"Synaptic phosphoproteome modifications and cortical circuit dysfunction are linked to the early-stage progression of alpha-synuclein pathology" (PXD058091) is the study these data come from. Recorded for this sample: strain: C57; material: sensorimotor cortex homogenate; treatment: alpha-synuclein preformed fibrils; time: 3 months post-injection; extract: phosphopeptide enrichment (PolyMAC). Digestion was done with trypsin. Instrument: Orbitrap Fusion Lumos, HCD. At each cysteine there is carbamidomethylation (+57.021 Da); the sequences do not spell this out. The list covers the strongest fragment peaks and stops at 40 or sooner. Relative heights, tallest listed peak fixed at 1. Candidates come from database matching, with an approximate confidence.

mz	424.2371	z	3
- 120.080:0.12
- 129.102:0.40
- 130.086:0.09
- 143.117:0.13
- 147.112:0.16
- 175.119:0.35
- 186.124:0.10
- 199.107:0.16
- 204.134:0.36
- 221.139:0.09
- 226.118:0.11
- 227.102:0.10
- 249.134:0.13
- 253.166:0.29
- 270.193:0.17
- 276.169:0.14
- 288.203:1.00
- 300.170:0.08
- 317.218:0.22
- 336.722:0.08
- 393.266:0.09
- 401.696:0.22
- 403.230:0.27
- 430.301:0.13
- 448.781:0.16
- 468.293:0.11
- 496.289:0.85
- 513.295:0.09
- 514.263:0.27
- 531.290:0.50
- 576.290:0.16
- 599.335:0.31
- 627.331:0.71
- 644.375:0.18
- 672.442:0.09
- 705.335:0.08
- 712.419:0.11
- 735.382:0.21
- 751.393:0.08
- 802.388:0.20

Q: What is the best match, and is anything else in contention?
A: LRPEMLQDLR - firm, 99%

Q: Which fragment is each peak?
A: 175.119 -> y1, 199.107 -> internal PE-CO, 227.102 -> internal PE, 253.166 -> b2-NH3, 270.193 -> b2, 288.203 -> y2, 403.230 -> y3, 468.293 -> a4, 496.289 -> b4, 514.263 -> y4-NH3, 531.290 -> y4, 599.335 -> a5, 627.331 -> b5, 644.375 -> y5

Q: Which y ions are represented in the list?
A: y1, y2, y3, y4 and y5.